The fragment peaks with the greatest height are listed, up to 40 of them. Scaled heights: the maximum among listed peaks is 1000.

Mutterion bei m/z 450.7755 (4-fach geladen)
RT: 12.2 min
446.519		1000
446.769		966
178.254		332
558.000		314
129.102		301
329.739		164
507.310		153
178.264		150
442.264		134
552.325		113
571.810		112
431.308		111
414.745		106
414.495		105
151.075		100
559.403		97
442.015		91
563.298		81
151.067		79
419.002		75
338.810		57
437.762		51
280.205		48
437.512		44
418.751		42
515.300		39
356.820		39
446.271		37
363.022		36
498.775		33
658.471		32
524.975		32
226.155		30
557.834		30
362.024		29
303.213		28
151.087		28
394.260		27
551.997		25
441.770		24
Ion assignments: 303.213 [y2] | 431.308 [y3] | 559.403 [y4] | 280.205 [y4++] | 658.471 [y5] | 329.739 [y5++] | 394.260 [y6++] | 507.310 [y8++] | 557.834 [y9++] | 524.975 [y13+++] | 558.000 [y14+++] | 418.751 [y14++++] | 571.810 [b10++] | 551.997 [b14+++] | 129.102 [y1-H2O] | 498.775 [b9-NH3++] | 563.298 [b10-NH3++] | 446.271 [p-H2O++++] | 446.519 [p-NH3++++] | 419.002 [y14++++ 13C] | 446.769 [p-NH3++++ 13C]
Peptide call: KVRKSSTPEEVKKRK [firm]
Modifications: none
Monoisotopic mass: 1799.0741 Da
Mass error: -0.7 ppm
Explained intensity: 70%
Backbone bonds with an ion: 10 of 14
Source protein: Cofilin-1 (CFL1, P23528)
Location: 19-33

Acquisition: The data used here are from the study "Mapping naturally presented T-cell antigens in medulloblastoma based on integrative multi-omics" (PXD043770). The sample analysed here came from Homo sapiens. Sample details: material: brain tumor tissue; clinical group: medulloblastoma; extract: HLA class II immunoprecipitation (Tü39 and L243). Protease digestion: not performed. Fragmentation was carried out by HCD, with Orbitrap Fusion Lumos as the instrument.